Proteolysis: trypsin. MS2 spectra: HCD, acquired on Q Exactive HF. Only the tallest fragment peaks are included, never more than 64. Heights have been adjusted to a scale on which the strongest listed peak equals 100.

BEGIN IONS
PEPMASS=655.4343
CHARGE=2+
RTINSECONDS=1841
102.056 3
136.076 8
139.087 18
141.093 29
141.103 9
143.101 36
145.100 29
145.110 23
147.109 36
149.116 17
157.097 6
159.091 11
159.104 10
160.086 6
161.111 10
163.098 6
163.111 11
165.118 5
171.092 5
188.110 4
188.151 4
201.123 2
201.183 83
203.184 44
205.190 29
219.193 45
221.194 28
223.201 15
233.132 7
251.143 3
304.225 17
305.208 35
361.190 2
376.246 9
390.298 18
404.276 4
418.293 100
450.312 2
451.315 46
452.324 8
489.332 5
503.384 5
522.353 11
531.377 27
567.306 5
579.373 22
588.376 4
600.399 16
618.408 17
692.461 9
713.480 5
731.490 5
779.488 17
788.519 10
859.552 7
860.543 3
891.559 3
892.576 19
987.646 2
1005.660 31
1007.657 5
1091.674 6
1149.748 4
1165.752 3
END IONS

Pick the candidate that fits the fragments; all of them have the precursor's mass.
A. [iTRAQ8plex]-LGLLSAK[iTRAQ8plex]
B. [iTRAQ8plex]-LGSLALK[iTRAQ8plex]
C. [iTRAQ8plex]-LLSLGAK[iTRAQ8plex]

Which one? C, [iTRAQ8plex]-LLSLGAK[iTRAQ8plex]. Looking at matched b and y ions, we get 6 for A, 4 for B and 12 for C.

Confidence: 0.99
What each peak is:
305.21  cleaved tag
390.30  a1
418.29  b1
451.32  y1
503.38  a2
522.35  y2
531.38  b2
579.37  y3
600.40  b3-H2O
618.41  b3
692.46  y4
713.48  b4-H2O
731.49  b4
779.49  y5
788.52  b5
859.55  b6
892.58  y6